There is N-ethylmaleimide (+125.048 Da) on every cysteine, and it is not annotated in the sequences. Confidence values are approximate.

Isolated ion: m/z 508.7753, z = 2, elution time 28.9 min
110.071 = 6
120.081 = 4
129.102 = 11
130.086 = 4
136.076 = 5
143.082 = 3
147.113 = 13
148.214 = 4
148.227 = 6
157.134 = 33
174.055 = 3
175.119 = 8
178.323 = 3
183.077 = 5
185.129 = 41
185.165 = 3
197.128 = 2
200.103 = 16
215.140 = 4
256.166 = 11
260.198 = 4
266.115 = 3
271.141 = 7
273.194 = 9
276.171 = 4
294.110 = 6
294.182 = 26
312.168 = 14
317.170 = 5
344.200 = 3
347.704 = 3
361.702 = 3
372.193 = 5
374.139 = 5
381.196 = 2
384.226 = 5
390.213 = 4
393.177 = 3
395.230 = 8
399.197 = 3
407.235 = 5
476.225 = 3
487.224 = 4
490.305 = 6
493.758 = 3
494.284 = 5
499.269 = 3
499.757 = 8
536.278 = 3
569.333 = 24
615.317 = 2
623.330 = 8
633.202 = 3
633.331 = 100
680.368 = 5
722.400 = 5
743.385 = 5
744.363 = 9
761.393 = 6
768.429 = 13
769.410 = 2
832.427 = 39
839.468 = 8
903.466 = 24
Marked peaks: y1 (147.11) | y2 (260.20) | y3 (407.24) | y4 (536.28) | y5 (633.33) | y5++ (317.17) | y6 (761.39) | y6++ (381.20) | y7 (832.43) | y8 (903.47) | b2 (185.13) | b3 (256.17) | b4 (384.23) | y1-H2O (129.10) | y1-NH3 (130.09) | y3-NH3 (390.21) | y5-CH4SO (569.33) | y5-H2O (615.32) | y6-H2O (743.39) | y6-NH3 (744.36) | y6-H2O++ (372.19) | y7-CH4SO (768.43) | y8-CH4SO (839.47) | a2 (157.13) | internal AA (143.08) | internal AQ (200.10) | internal AAQ (271.14) | internal PEM[Oxidation] (374.14) | internal PEM[Oxidation]L (487.22)
Peptide candidates:
#1 IAAQPEM[Oxidation]LK (near certain, 99%)
Modified residues: oxidation on M7; Error: -1.2 ppm; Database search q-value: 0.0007; Order taken from the database: none

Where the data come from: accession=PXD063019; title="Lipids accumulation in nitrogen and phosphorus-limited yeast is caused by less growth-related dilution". The study covers Yarrowia lipolytica and Rhodotorula toruloides. The sample: strain: IFO0880; material: cells; method: label-free data-dependent acquisition, Orbitrap Fusion Lumos. Peptides were produced with trypsin as the protease. Fragmentation type: HCD.